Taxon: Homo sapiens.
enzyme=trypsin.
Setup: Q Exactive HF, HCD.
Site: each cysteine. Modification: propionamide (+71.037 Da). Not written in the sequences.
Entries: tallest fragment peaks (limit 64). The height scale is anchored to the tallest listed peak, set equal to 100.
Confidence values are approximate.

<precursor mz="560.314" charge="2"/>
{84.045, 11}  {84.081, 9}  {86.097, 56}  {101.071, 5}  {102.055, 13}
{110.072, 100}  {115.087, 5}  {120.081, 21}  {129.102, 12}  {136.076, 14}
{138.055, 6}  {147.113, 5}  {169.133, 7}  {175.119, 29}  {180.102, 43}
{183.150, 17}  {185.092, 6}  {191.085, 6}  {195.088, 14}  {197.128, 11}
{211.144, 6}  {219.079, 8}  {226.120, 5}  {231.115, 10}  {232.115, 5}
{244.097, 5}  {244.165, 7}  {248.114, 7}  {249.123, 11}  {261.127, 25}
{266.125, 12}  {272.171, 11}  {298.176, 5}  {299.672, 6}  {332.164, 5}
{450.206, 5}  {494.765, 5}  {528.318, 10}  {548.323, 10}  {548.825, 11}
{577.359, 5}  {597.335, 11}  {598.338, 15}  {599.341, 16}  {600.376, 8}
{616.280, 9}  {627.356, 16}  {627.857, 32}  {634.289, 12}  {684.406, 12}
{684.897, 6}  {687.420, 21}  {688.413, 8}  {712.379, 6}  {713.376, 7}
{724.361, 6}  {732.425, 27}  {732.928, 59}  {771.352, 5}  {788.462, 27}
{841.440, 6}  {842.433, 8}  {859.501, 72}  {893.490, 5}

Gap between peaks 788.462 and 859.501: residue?
The gap is 71.039, which matches alanine (A), residue mass 71.037.

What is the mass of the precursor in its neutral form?
1118.613 Da [(m/z − 1.00728) × 2].

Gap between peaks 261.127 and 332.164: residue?
The match is alanine (A): gap 71.037, residue mass 71.037.

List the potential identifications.
IM[+15.9949]ATSGVVAVR
Confidence: secure

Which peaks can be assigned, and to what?
imm L/I	86.097
y1	175.119
b2-CH4SO	197.128
b2	261.127
b3	332.164
y10-H2O++	494.765
precursor-CH4SO++	528.318
y7	687.420
y8	788.462
y9	859.501

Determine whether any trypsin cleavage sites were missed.
No missed cleavages.

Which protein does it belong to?
CLIP-associating protein 1 (CLASP1, Q7Z460), residues 424 to 434.

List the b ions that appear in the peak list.
b2 and b3.